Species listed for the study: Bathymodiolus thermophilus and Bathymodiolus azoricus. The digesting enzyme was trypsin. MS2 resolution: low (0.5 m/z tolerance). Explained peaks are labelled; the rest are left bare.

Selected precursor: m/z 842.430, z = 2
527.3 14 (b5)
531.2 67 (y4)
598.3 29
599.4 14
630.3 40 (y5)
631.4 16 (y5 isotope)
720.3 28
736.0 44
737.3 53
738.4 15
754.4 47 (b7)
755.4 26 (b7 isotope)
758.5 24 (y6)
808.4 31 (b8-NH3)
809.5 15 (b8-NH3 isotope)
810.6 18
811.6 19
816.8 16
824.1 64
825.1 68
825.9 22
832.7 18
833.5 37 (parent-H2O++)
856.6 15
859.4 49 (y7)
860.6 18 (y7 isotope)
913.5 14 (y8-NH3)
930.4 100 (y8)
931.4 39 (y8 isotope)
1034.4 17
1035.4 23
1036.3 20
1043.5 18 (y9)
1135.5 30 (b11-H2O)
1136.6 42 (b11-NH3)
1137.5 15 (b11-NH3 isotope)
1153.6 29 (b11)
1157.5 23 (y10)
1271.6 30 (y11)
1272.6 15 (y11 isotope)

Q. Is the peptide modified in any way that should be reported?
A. No, none.

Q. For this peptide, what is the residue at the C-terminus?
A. R, arginine.

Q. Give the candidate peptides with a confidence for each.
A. NNALNNIATQVNQNR, 0.99

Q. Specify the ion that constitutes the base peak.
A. The peak at m/z 930.4 is y8: the last 8 residues (ATQVNQNR), charge 1+.